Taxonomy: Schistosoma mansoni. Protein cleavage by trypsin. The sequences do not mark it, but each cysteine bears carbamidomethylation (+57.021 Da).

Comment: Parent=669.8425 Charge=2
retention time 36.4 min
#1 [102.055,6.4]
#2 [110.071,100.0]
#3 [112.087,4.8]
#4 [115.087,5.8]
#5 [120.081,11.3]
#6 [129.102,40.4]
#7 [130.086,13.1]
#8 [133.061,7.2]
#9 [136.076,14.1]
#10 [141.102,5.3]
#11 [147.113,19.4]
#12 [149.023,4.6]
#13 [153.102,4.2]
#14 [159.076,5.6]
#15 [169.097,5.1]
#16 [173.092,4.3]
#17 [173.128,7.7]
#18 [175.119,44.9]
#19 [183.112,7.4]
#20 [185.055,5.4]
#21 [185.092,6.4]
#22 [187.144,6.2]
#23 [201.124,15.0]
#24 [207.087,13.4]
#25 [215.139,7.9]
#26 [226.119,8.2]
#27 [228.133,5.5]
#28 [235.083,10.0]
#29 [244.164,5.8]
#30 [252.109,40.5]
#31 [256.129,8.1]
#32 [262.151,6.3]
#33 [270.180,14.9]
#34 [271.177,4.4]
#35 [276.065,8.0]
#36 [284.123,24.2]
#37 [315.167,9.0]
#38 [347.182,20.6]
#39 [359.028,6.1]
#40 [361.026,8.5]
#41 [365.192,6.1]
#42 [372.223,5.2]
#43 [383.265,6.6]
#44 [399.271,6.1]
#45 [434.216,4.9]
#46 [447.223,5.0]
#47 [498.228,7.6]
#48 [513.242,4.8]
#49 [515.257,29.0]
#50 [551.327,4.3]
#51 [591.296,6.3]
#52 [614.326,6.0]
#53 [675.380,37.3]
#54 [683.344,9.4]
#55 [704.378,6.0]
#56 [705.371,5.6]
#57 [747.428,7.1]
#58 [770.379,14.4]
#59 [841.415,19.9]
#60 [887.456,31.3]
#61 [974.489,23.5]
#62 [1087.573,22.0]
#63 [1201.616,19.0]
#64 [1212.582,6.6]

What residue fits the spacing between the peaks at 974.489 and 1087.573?
The spacing of 113.084 matches leucine or isoleucine (L/I), whose residue mass is 113.084.

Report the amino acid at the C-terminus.
The residue is arginine (R).

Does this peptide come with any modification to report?
No modifications to list.

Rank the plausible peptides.
- HNLSPDGTLTAGR (confidence 99%)

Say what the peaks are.
110.071 -> imm(H), 112.087 -> imm(R-NH3), 159.076 -> internal GT, 173.092 -> internal TA, 173.128 -> internal LS-CO, 175.119 -> y1, 183.112 -> internal LS-H2O, 185.092 -> internal SP, 187.144 -> internal TL-CO, 201.124 -> internal LS, 215.139 -> internal TL, 228.133 -> internal NL, 235.083 -> b2-NH3, 252.109 -> b2, 315.167 -> internal NLS, 347.182 -> b3-H2O, 365.192 -> b3, 434.216 -> b4-H2O, 675.380 -> y7, 887.456 -> y9, 974.489 -> y10, 1087.573 -> y11, 1201.616 -> y12